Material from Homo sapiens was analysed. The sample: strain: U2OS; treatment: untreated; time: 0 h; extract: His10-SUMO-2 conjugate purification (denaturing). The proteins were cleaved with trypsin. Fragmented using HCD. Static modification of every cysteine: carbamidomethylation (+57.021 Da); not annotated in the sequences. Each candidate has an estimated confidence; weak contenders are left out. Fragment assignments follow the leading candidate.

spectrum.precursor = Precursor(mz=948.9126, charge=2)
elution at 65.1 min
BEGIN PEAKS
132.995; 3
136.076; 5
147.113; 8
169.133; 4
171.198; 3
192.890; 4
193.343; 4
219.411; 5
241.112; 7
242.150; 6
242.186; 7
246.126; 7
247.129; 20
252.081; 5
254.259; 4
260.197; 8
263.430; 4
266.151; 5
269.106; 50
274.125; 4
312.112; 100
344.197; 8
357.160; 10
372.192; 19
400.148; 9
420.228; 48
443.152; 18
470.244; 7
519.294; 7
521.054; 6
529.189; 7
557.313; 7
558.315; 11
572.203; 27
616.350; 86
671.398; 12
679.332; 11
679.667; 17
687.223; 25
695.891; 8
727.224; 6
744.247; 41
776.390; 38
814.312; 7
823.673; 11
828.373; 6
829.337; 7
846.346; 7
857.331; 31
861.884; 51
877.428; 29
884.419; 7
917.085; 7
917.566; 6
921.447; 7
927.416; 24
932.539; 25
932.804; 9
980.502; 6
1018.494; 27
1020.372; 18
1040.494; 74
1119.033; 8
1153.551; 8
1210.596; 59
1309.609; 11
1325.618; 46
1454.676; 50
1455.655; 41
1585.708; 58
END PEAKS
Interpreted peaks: 136.076: imm(Y) | 147.113: y1 | 241.112: internal-HM-CO | 242.186: y2-H2O | 246.126: internal-CI-CO | 260.197: y2 | 269.106: internal-HM | 274.125: internal-CI | 312.112: b2 | 357.160: internal-CPV | 420.228: y3 | 443.152: b3 | 470.244: internal-PVCI | 519.294: y4 | 572.203: b4 | 616.350: y5 | 687.223: b5 | 744.247: b6 | 776.390: y6 | 829.337: a7 | 857.331: b7 | 861.884: y14^2 | 877.428: y7 | 1040.494: y8 | 1210.596: y10 | 1325.618: y11 | 1454.676: y12 | 1585.708: y13
Leading candidate: [Carbamyl]-MHMEDGIYTCPVCIK
Reliability: very high, 99%
Modifications: carbamylation on the N-terminus
Elemental formula: C79H125N21O25S4
Explained intensity: 68%
Species: Homo sapiens
Measured neutral mass: 1895.811 Da